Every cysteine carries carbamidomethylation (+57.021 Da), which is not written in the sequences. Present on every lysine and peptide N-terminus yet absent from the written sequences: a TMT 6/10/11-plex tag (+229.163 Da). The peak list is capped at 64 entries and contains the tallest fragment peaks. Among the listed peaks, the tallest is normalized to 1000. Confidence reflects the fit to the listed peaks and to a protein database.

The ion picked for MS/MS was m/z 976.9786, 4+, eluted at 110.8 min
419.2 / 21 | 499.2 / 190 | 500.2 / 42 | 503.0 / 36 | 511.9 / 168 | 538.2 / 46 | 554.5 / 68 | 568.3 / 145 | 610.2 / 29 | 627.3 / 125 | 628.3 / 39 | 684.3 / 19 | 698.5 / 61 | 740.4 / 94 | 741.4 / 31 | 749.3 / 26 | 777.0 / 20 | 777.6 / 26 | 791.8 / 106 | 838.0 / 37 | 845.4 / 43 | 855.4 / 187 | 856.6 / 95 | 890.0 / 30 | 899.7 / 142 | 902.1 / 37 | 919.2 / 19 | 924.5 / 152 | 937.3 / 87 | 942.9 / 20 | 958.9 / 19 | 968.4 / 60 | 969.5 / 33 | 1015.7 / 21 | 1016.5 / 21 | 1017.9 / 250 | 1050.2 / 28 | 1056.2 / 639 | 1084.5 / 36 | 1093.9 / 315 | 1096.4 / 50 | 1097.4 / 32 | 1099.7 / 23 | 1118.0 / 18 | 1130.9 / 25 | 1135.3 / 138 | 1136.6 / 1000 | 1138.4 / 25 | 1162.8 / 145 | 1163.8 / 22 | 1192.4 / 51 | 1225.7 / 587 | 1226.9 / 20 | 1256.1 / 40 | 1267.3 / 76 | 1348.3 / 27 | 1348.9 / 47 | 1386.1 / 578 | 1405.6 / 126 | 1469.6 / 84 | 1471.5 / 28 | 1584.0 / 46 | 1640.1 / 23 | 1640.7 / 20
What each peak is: y5 = 499.2 | y6 = 627.3 | y7 = 740.4 | y8 = 855.4 | y9 = 968.4 | y10 = 1096.4 | y20++ = 1162.8 | y23++ = 1386.1 | y23+++ = 924.5 | b3 = 538.2 | b5 = 749.3 | b8++ = 511.9 | b9++ = 568.3 | b11++ = 698.5 | b12++ = 791.8 | b18++ = 1138.4 | b21+++ = 899.7 | b22++ = 1405.6 | b23++ = 1469.6 | b26+++ = 1093.9 | b27+++ = 1136.6 | b30+++ = 1225.7 | y6-NH3 = 610.2 | b22+++ or a7 = 937.3 | y26-H2O+++ or b24+++ = 1017.9 | b25+++ or y18-NH3++ = 1056.2 | y5 13C = 500.2 | y6 13C = 628.3 | y7 13C = 741.4 | y8 13C = 856.6 | y9 13C = 969.5 | y10 13C = 1097.4
Candidates, best first: {"HGNPNSEGLPYWPVMDHDEQYLQLDIQPAVGR": 0.99}
Chemical formula: C171[13C]4H259N46[15N]O53S; Error: +0.3 ppm; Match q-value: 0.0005; Order not shown by the fragments: H1-N3, P4-N5, S6-G8, P10-Y11, P13-D18, E19-Y21, P28-V30, G31-R32

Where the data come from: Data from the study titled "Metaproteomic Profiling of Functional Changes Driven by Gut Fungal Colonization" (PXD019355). Sample: Mus musculus. Sample conditions: material: jejunal tissue. Digestion enzyme: trypsin. Acquisition: CID on Orbitrap Fusion Lumos. Fragments were measured at unit resolution, so match them within 0.5 m/z.